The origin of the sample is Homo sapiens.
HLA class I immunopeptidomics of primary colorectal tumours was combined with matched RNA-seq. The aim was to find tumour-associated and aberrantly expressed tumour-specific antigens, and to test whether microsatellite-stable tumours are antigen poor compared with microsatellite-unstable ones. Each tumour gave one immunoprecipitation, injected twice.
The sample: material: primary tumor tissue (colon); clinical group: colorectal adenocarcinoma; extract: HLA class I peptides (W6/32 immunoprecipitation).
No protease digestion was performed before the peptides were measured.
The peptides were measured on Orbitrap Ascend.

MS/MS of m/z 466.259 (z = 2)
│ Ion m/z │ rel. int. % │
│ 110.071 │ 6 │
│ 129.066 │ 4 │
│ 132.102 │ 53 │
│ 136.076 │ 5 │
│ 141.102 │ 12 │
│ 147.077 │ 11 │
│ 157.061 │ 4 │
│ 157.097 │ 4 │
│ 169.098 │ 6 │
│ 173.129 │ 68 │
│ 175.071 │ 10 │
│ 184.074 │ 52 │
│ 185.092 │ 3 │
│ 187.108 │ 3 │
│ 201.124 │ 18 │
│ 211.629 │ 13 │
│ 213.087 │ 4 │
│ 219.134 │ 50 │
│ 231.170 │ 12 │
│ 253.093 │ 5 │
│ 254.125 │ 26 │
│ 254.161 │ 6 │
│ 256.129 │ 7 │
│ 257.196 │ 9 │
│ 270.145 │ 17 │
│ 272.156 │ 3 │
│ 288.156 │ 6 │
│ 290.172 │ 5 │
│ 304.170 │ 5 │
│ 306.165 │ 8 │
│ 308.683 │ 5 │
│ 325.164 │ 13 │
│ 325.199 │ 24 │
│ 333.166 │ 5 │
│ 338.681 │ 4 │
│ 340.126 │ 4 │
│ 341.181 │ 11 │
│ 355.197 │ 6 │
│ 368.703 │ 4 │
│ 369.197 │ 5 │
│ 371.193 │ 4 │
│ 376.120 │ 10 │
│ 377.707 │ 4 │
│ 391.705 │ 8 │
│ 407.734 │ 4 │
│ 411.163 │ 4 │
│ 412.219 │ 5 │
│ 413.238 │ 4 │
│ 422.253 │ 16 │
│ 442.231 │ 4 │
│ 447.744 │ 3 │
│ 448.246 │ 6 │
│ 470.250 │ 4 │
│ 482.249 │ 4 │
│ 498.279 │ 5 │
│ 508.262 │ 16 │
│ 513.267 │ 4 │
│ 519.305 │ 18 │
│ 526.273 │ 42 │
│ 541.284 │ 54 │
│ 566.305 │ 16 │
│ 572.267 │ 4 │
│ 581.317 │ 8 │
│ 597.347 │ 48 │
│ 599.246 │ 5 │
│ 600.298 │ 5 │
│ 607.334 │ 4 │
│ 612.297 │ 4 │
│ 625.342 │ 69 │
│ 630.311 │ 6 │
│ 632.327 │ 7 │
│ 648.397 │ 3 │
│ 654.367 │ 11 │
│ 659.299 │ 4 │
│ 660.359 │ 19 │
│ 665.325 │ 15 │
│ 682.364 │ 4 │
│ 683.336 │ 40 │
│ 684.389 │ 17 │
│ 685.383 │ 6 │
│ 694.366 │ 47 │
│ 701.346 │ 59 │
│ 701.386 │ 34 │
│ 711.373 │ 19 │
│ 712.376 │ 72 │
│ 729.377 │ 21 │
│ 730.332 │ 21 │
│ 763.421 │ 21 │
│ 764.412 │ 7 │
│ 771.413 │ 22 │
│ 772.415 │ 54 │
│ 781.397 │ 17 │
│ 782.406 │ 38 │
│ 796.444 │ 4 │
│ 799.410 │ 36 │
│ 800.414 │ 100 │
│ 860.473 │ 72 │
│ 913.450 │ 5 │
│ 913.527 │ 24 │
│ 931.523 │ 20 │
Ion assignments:
b8	800.414
y8	860.473
b7	701.346
a8	772.415
y1	132.102
b7-H2O	683.336
b8-H2O	782.406
y7	763.421
STV-H2O internal	270.145
a2	141.102
y2	231.170
PDK internal	341.181
b8-H2O²⁺	391.705
a3	256.129
STV internal	288.156
PDKTST internal	630.311
b2	169.098
b4	412.219
b6	600.298
PDKT internal	442.231
b5	513.267
y6	648.397
Candidate sequences: {"APDKTSTVL": "confident"}
PTMs: none | Calculated monoisotopic mass: 930.5022 Da | Share of listed intensity explained: 32% | Cleavages seen: 8 of 8 | Taxon: Homo sapiens | Measured neutral mass: 930.503 Da | Stretches of unproven order: none